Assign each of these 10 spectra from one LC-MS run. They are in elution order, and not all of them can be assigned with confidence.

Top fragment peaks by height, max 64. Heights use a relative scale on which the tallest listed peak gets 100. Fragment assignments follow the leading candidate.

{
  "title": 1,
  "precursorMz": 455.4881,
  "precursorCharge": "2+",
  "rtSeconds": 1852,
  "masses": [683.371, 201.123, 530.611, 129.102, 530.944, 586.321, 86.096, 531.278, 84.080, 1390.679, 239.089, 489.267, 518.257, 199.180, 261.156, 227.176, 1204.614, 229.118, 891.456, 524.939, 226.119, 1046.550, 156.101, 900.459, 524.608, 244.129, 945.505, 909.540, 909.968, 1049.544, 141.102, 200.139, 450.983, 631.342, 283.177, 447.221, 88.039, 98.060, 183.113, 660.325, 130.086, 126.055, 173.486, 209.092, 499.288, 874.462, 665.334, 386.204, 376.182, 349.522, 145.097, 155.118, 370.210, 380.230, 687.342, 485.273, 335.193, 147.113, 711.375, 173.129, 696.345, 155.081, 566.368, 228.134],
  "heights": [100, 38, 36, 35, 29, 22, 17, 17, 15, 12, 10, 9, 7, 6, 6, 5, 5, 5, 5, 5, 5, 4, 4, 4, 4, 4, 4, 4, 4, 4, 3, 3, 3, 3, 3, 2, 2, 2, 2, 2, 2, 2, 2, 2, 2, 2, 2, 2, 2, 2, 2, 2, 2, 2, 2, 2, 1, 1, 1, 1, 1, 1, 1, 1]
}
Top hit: unidentified

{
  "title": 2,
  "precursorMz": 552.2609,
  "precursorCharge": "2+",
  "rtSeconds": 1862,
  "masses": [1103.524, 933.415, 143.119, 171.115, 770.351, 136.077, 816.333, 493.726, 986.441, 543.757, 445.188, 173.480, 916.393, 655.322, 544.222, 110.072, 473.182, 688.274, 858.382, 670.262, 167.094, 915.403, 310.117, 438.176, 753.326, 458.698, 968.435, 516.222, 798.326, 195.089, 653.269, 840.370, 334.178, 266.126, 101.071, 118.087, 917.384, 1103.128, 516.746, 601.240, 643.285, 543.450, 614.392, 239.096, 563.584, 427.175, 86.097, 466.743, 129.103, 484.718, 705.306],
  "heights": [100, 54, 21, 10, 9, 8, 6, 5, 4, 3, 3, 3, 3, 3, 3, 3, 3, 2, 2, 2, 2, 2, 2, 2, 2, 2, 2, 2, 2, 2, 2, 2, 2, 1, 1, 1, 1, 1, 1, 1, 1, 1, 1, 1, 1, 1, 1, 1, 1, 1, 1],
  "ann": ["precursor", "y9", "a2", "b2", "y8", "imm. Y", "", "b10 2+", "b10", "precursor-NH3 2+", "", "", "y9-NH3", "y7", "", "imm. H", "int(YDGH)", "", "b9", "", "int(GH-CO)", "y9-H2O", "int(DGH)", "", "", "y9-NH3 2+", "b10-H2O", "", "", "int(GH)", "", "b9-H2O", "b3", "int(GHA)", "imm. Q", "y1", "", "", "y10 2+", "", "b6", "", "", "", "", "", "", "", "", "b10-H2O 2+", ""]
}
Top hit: AVYDGHAGSQV 99%
Share of listed intensity explained: 86%
Bonds covered: 7 of 10
From protein: Protein phosphatase 1A (PPM1A, P35813)
Location: 57-67
Taxon: Homo sapiens

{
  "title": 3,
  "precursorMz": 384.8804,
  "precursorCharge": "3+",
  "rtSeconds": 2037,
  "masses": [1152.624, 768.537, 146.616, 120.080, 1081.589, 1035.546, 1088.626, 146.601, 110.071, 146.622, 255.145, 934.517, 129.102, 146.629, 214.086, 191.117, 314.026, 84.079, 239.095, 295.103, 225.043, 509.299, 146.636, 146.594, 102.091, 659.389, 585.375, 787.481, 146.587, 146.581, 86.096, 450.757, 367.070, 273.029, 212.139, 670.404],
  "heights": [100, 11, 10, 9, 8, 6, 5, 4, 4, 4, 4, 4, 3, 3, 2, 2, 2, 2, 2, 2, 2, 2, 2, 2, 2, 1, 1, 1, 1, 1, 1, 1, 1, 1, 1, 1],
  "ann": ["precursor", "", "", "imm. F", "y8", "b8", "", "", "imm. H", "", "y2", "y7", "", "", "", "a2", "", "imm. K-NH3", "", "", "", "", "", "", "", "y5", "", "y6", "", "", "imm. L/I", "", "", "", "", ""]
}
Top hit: AFM[Oxidation]KKYIHV 98%
Share of listed intensity explained: 68%
Bonds covered: 6 of 8
From protein: DNA replication licensing factor MCM3 (MCM3, P25205)
Location: 566-574
Taxon: Homo sapiens

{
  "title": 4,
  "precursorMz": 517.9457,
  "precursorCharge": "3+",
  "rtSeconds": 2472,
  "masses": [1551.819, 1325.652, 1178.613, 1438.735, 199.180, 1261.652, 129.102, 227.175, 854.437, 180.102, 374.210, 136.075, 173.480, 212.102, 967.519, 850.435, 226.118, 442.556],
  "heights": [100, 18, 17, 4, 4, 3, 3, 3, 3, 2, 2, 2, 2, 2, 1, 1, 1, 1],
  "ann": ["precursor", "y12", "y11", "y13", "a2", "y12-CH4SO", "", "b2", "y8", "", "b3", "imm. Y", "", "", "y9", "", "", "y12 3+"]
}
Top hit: ILM[Oxidation]PNIGYGSNKKT 90%
Share of listed intensity explained: 93%
Bonds covered: 5 of 13
From protein: Large ribosomal subunit protein eL32 (RPL32, P62910)
Location: 53-66
Taxon: Homo sapiens

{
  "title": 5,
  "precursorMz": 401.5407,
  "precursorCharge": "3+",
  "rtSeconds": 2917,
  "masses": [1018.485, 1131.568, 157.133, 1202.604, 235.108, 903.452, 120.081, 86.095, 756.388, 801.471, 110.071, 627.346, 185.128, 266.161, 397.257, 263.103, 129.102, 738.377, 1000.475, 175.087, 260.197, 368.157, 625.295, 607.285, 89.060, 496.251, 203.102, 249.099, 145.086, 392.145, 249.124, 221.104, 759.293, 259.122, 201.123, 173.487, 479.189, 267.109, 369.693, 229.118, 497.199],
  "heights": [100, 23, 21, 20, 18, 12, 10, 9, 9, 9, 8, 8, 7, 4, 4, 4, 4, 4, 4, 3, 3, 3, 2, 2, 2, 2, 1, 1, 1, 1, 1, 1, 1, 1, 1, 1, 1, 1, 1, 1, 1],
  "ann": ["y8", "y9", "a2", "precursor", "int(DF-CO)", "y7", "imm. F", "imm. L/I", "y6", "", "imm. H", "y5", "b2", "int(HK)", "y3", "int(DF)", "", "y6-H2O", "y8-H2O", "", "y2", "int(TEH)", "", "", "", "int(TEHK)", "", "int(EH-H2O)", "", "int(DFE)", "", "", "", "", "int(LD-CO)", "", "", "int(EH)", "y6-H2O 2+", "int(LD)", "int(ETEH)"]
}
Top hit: ALDFETEHKL 99%
Share of listed intensity explained: 90%
Bonds covered: 7 of 9
From protein: SUN domain-containing protein 1 (SUN1, O94901)
Location: 33-42
Taxon: Homo sapiens

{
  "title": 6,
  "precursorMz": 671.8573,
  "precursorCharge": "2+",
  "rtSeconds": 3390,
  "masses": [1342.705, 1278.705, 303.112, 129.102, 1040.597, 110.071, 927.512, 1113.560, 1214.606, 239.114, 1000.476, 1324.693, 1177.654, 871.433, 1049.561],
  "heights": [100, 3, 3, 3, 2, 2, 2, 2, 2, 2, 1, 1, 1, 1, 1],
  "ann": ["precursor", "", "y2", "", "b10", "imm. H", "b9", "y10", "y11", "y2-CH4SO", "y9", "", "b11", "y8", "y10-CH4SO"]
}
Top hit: KTIEAAEALLHM[Oxidation] 90%
Share of listed intensity explained: 94%
Bonds covered: 7 of 11
From protein: ETS-related transcription factor Elf-2 (ELF2, Q15723)
Location: 94-105
Taxon: Homo sapiens

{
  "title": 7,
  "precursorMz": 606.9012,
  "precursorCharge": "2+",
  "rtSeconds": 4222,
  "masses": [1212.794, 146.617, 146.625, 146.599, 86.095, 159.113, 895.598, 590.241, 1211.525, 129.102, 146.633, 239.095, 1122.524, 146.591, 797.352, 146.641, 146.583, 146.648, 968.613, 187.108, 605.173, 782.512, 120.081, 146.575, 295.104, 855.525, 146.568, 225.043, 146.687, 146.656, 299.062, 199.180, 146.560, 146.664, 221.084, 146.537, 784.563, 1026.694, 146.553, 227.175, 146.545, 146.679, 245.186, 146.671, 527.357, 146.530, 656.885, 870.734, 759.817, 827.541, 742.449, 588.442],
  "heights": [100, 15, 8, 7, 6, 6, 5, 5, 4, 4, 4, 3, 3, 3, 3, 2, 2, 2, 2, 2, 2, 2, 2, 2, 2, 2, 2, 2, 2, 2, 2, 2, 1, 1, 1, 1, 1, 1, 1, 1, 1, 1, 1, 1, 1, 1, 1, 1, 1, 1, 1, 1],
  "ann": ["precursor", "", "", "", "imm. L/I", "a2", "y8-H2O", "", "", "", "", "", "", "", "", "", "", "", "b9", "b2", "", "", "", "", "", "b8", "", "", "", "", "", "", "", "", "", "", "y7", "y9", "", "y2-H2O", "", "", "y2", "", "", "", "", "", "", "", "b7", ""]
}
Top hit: SVLEKGKLILL 85% or another sequence or form 15%
Share of listed intensity explained: 56%
Bonds covered: 5 of 10
From protein: Probable helicase senataxin (SETX, Q7Z333)
Location: 214-224
Taxon: Homo sapiens

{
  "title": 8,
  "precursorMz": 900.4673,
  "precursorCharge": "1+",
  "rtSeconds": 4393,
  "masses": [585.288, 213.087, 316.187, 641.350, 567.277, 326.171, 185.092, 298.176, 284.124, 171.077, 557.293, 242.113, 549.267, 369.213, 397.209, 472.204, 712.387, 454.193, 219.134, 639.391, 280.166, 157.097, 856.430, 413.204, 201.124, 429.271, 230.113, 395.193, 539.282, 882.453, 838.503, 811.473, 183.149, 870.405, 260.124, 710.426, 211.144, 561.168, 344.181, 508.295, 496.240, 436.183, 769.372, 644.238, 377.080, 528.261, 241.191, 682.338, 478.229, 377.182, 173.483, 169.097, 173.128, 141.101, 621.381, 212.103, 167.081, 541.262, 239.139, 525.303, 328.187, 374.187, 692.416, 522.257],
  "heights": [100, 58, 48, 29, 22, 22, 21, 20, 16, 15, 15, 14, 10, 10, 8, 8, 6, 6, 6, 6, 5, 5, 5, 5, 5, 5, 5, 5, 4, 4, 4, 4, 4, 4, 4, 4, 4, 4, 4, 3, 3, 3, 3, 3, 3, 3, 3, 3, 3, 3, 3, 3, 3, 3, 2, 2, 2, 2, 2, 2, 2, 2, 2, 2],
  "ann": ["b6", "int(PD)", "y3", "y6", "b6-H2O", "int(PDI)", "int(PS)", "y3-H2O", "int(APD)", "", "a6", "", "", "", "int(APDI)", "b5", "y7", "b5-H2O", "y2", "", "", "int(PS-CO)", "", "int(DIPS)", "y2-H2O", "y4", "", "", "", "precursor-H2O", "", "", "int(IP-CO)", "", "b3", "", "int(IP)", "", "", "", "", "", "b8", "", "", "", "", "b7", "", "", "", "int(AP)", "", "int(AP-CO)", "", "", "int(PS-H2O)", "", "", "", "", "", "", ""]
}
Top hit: STAPDIPSL 99%
Share of listed intensity explained: 74%
Bonds covered: 6 of 8
From protein: Ankyrin repeat domain-containing protein 63 (ANKRD63, C9JTQ0)
Location: 331-339
Taxon: Homo sapiens

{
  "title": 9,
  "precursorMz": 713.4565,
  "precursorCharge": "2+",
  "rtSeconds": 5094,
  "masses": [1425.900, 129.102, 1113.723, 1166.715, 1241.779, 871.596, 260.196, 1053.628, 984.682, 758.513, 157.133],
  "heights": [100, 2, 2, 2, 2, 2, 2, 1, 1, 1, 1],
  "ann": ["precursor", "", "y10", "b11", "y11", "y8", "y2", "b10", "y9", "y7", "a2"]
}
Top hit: ALQELLSKGLIKL 90%
Share of listed intensity explained: 98%
Bonds covered: 7 of 12
From protein: Small ribosomal subunit protein eS25 (RPS25, P62851)
Location: 87-99
Taxon: Homo sapiens

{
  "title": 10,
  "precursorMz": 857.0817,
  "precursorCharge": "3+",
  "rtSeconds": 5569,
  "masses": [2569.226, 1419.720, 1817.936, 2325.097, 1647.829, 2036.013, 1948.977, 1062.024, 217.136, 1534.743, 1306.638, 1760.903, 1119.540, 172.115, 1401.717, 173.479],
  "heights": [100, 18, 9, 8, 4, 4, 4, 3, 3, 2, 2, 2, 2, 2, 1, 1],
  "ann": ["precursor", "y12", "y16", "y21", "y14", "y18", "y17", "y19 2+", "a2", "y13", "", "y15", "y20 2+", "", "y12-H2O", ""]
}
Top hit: MLSDSSMGLLDPSVEETFRADRL 90%
Share of listed intensity explained: 97%
Bonds covered: 10 of 22
From protein: CREB-regulated transcription coactivator 3 (CRTC3, Q6UUV7)
Location: 597-619
Taxon: Homo sapiens

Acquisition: Sample source (organism): Homo sapiens. HLA-I complexes from SK-N-MC/HLA-A*02:01 cells were immunoprecipitated (bb7.2 then w6/32) and acid-eluted. Peptides were fractionated on monolithic C18 RP-HPLC into pools, then analysed label-free on an Orbitrap Fusion. Was there a digestion step? No, the peptides were measured without protease treatment. Which instrument? Orbitrap Fusion.